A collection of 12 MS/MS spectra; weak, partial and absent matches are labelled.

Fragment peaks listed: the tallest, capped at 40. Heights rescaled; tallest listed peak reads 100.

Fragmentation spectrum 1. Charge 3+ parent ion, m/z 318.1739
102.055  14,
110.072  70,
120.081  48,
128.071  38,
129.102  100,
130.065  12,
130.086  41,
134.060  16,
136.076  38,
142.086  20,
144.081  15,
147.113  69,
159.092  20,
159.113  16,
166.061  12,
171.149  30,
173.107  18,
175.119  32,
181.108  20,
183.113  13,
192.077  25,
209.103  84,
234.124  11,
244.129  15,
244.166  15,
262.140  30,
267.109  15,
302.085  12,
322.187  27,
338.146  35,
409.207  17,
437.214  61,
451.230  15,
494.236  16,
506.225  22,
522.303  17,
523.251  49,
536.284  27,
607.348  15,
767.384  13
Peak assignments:
- y1, 175.119
- y2, 322.187
- y3, 451.230
- imm(E), 102.055
- imm(F), 120.081
Peptide: KRESEFR selected as M+1
P(correct): 0.40
Close rivals: KDWSLFR selected as M+1, probability 0.20; other, probability 0.40

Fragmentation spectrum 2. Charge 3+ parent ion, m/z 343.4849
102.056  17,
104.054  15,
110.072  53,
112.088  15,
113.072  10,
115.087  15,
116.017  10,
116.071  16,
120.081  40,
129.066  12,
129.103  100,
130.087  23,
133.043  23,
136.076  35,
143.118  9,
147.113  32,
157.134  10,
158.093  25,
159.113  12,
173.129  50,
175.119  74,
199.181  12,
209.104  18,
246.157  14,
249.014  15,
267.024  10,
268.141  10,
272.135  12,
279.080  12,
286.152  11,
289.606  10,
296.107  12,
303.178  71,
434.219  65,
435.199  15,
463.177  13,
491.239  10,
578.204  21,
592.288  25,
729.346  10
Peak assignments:
- y1, 175.119
- y2, 246.157
- y3, 303.178
- y4, 434.219
- y1-17, 158.093
- y3-17, 286.152
- b3-17, 463.177
- b4-17, 578.204
- b4-17^2+, 289.606
- a1, 133.043
- a2, 296.107
- GA internal, 129.066
- RD internal, 272.135
- YRD internal, 435.199
- imm(M), 104.054
- imm(R-17), 112.088
- imm(Y), 136.076
Peptide: C[+57.0215]YRDMGAR
P(correct): 0.99
Mods: carbamidomethylation on C1 | Elemental formula: C40H65N15O13S2 | Calculated mass: 1027.4328 Da | Taxon: Mus musculus | Residues the ladder does not order: C1-D4

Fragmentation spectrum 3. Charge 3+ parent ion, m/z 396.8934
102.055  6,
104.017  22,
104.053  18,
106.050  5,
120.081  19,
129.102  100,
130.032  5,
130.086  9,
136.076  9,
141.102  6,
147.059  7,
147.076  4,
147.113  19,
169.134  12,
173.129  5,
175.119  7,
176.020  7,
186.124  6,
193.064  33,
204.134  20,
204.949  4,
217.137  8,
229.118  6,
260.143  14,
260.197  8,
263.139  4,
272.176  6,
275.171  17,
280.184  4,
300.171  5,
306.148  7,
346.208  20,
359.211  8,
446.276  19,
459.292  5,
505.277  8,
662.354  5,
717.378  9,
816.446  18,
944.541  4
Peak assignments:
- y1, 147.113
- y2, 204.134
- y3, 275.171
- y4, 346.208
- y5, 459.292
- y7, 717.378
- y8, 816.446
- y9, 944.541
- y1-18, 129.102
- y1-17, 130.086
- y2-18, 186.124
- a2, 217.137
- MKV internal, 359.211
- imm(E), 102.055
- imm(M), 104.053
Peptide: IMKVEEIAAGK
P(correct): 0.99
Mods: none | Elemental formula: C52H93N13O16S | Calculated mass: 1187.6584 Da | Taxon: Mus musculus | Residues the ladder does not order: I1-M2

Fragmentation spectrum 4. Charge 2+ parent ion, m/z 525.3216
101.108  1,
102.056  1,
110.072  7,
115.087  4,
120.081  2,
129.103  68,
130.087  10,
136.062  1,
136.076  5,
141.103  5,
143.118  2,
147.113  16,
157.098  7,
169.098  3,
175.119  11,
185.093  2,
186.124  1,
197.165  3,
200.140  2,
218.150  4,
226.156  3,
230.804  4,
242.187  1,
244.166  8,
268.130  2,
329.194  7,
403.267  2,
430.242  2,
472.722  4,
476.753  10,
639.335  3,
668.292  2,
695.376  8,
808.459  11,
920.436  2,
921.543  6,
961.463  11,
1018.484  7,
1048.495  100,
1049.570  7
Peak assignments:
- y1, 147.113
- y2, 218.150
- y3, 403.267
- y5, 695.376
- y6, 808.459
- y7, 921.543
- b2, 242.187
- y1-18, 129.103
- y1-17, 130.087
- y2-18, 200.140
- a1, 101.108
- imm(E), 102.056
- imm(Y), 136.076
Peptide: KLIYEK[+57.0215]AK
P(correct): 0.70
Close rivals: other, probability 0.30

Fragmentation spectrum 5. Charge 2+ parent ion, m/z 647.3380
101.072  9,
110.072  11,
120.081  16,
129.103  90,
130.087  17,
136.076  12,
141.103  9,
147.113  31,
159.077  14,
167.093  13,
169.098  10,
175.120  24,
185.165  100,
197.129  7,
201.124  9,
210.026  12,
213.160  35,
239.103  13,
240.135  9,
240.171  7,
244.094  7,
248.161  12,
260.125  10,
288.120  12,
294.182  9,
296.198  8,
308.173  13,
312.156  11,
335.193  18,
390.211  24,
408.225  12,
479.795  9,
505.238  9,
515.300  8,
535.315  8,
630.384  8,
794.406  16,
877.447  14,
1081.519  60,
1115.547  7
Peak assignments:
- y1, 147.113
- y2, 294.182
- y3, 408.225
- y6, 794.406
- y8, 1081.519
- b2, 213.160
- y1-18, 129.103
- y1-17, 130.087
- b3-18, 296.198
- a2, 185.165
- TE[+57.0215]-28 internal, 260.125
- TE[+57.0215] internal, 288.120
- imm(F), 120.081
Peptide: VITE[+57.0215]EEKNFK
P(correct): 0.70
Close rivals: other, probability 0.30

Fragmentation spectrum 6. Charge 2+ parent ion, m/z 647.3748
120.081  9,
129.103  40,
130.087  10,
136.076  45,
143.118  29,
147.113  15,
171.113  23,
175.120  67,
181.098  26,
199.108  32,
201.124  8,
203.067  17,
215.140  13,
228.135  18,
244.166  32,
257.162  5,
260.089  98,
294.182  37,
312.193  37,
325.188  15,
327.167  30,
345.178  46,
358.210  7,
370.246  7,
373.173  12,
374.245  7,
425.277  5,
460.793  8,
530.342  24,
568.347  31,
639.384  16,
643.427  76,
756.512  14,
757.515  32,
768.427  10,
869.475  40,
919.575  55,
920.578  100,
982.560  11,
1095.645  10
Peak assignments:
- y1, 147.113
- y2, 244.166
- y3, 358.210
- y5, 568.347
- y6, 639.384
- y7, 768.427
- y8, 869.475
- y9, 982.560
- y10, 1095.645
- b2, 199.108
- b3, 312.193
- b4, 425.277
- y1-18, 129.103
- y1-17, 130.087
- b2-18, 181.098
- b3-18, 294.182
- a2, 171.113
- PLN internal, 325.188
Peptide: PTLLTEAPLNPK
P(correct): 0.99
Mods: none | Elemental formula: C59H100N14O18 | Calculated mass: 1292.7340 Da | Residues the ladder does not order: P1-T2, P8-L9

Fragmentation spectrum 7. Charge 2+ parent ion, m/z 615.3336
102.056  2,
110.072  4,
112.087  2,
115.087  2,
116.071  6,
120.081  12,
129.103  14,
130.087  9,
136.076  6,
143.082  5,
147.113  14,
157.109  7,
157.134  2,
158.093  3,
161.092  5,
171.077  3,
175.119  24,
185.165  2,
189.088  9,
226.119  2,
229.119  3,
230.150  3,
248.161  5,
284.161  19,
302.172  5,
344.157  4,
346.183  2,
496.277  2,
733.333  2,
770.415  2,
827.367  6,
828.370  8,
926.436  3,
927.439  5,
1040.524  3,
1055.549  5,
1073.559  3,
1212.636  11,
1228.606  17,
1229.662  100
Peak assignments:
- y1, 175.119
- y9, 1073.559
- b6, 770.415
- b9, 1055.549
- y1-18, 157.109
- y1-17, 158.093
- y3-17, 344.157
- prec, 1229.662
- imm(E), 102.056
- imm(R-17), 112.087
Peptide: RQLD[+57.0215]SIVGER
P(correct): 0.35
Close rivals: other, probability 0.65

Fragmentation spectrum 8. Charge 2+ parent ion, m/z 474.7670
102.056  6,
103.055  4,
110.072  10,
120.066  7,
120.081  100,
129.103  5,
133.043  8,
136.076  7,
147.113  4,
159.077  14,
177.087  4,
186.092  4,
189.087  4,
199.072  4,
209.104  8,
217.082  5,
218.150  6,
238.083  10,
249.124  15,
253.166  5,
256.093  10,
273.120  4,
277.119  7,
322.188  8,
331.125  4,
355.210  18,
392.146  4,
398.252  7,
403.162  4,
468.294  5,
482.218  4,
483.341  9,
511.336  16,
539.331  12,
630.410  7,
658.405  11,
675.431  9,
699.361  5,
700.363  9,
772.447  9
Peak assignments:
- y1, 120.066
- y2, 177.087
- b3, 398.252
- b4, 511.336
- b5, 658.405
- b6, 772.447
- y1-18, 102.056
- y2-18, 159.077
- y3-18, 273.120
- b2-17, 253.166
- a4, 483.341
- a5, 630.410
- imm(F), 120.081
Peptide: LRQIFNGT
P(correct): 0.99
Mods: none | Elemental formula: C42H69N13O12 | Calculated mass: 947.5189 Da | Taxon: Mus musculus | Residues the ladder does not order: L1-Q3

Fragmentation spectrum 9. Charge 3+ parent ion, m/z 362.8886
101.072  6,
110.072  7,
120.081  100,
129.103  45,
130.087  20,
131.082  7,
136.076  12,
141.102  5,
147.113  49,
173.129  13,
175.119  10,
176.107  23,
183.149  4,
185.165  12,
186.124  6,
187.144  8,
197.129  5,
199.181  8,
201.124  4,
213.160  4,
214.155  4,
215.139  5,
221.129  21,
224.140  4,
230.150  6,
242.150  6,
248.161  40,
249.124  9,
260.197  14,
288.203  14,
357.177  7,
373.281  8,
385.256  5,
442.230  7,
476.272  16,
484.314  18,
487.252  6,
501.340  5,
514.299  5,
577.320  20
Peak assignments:
- y1, 147.113
- y2, 260.197
- y3, 373.281
- y3^2+, 187.144
- y4, 501.340
- b2, 230.150
- b4, 487.252
- y1-18, 129.103
- y1-17, 130.087
- y4-17, 484.314
- E[+57.0215]AV internal, 357.177
- imm(Q), 101.072
Peptide: TKE[+57.0215]AVQLLK
P(correct): 0.70
Close rivals: other, probability 0.30

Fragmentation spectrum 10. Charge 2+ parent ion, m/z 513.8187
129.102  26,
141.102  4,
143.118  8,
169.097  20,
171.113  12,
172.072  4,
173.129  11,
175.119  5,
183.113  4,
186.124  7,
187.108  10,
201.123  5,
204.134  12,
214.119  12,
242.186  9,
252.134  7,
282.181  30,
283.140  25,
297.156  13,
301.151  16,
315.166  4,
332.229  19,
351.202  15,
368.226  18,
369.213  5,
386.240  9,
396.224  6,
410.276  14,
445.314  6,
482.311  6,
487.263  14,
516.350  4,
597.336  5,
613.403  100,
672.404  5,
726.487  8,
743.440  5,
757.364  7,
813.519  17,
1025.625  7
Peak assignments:
- y1, 204.134
- y2, 332.229
- y3, 445.314
- y4, 516.350
- y5, 613.403
- y6, 726.487
- y7, 813.519
- b3, 214.119
- b4, 301.151
- y1-17, 187.108
- b4-18, 283.140
- b5-18, 396.224
- a3, 186.124
- PA-28 internal, 141.102
- PA internal, 169.097
- SL-28 internal, 173.129
- SL-18 internal, 183.113
- SL internal, 201.123
- LK internal, 242.186
- LPA internal, 282.181
- SLPA internal, 369.213
- PALK internal, 410.276
Peptide: GGVSLPALKK[+57.0215]
P(correct): 0.70
Close rivals: other, probability 0.30

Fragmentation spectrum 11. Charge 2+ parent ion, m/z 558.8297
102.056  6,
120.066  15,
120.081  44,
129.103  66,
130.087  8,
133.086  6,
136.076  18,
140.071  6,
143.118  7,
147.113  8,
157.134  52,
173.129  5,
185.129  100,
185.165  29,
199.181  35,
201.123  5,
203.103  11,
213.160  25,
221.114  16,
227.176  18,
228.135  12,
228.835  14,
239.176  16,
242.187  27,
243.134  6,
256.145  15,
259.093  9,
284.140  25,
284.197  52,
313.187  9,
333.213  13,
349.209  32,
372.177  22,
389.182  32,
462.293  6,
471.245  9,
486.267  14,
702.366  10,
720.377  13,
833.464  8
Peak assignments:
- y1, 120.066
- y2, 221.114
- y3, 349.209
- y4, 462.293
- y6, 720.377
- y7, 833.464
- b2, 185.129
- b3, 284.197
- y1-18, 102.056
- y2-18, 203.103
- y6-18, 702.366
- a2, 157.134
- LEE internal, 372.177
- VLEE internal, 471.245
Peptide: LAVLEEIKTT
P(correct): 0.99
Mods: none | Elemental formula: C50H89N11O17 | Calculated mass: 1115.6438 Da | Taxon: Mus musculus | Residues the ladder does not order: L1-A2

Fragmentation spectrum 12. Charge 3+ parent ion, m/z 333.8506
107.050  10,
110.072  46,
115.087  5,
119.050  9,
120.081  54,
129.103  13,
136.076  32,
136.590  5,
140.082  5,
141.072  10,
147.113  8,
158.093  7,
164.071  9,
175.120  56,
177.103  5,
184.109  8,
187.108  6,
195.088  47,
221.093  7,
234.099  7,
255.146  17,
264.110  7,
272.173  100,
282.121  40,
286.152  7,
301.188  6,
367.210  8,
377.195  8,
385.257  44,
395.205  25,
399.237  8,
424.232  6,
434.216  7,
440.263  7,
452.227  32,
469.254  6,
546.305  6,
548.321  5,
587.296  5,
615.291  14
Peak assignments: no ion series assigned
Peptide: no reliable match

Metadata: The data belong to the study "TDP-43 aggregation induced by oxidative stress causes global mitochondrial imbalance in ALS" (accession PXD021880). Sampled organism(s): Mus musculus. enzyme=trypsin. These spectra were measured on Q Exactive HF. Processing: isotope clusters collapsed and converted to charge 1; other peaks left as measured.